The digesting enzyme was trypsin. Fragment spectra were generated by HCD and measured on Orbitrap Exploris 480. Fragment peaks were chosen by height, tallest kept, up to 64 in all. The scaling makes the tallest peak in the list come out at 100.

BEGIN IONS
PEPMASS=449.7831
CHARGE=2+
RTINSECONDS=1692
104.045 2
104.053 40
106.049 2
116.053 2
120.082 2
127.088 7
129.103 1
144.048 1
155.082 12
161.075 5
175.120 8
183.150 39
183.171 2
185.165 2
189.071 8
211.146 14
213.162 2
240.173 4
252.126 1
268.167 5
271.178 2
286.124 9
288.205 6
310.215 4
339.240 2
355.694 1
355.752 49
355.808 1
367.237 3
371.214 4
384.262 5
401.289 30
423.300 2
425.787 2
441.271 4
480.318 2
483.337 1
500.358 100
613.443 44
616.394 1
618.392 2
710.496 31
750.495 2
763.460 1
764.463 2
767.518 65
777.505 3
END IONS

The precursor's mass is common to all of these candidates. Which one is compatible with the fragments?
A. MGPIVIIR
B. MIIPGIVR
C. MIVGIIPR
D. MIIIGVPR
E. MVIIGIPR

MGPIVIIR, listed as A. Matches among the b and y ions: 11 for A, 4 for B, 3 for C, 4 for D and 3 for E.

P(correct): 0.99
Interpreted peaks:
* 175.120 = y1
* 288.205 = y2
* 401.289 = y3
* 500.358 = y4
* 613.443 = y5
* 710.496 = y6
* 355.752 = y6 2+
* 767.518 = y7
* 384.262 = y7 2+
* 189.071 = b2
* 286.124 = b3
* 271.178 = y2-NH3
* 483.337 = y4-NH3
* 750.495 = y7-NH3
* 161.075 = a2
* 441.271 = precursor-NH3 2+
* 127.088 = int. GP-CO
* 155.082 = int. GP
* 183.150 = int. PI-CO
* 185.165 = int. IV-CO
* 211.146 = int. PI
* 213.162 = int. IV
* 268.167 = int. GPI
* 310.215 = int. PIV
* 367.237 = int. GPIV
* 423.300 = int. PIVI
* 104.053 = M immonium